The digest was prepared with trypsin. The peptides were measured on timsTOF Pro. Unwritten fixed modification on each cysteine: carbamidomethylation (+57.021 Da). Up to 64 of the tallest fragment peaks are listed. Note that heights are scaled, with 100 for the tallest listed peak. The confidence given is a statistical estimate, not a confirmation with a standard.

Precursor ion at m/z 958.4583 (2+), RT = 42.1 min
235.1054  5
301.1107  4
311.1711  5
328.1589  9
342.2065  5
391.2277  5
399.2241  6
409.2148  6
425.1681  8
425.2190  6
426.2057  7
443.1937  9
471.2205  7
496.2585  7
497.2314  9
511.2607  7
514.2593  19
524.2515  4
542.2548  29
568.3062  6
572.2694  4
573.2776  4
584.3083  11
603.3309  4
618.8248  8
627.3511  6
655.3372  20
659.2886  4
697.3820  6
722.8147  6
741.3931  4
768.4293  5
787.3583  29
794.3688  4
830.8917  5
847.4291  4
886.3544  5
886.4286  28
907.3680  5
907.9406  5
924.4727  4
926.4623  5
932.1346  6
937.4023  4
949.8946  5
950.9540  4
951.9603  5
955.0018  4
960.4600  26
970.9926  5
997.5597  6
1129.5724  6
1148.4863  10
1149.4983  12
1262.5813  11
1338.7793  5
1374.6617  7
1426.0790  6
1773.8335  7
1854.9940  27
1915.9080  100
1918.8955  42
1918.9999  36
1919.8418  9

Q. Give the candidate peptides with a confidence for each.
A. AAGGADVILDM[+15.9949]VGASYFDK
Confidence in the match: 0.99

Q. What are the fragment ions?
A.
y3 409.2148
y4 572.2694
y7 787.3583
y8 886.4286
y10 1148.4863
y12 1374.6617
y17 1773.8335
b5 328.1589
b6 443.1937
b7 542.2548
b8 655.3372
b9 768.4293
b12 1129.5724
b7-H2O 524.2515
a7 514.2593
prec-CH4SO 2+ 926.4623
prec 1915.9080
int ADVI 399.2241
y10 13C 1149.4983

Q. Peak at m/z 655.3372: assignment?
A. The ion b8 accounts for m/z 655.3372: the first 8 residues (AAGGADVI), charge 1+.

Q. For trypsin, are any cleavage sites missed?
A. No site was missed.

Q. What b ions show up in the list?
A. b5, b6, b7, b8, b9 and b12.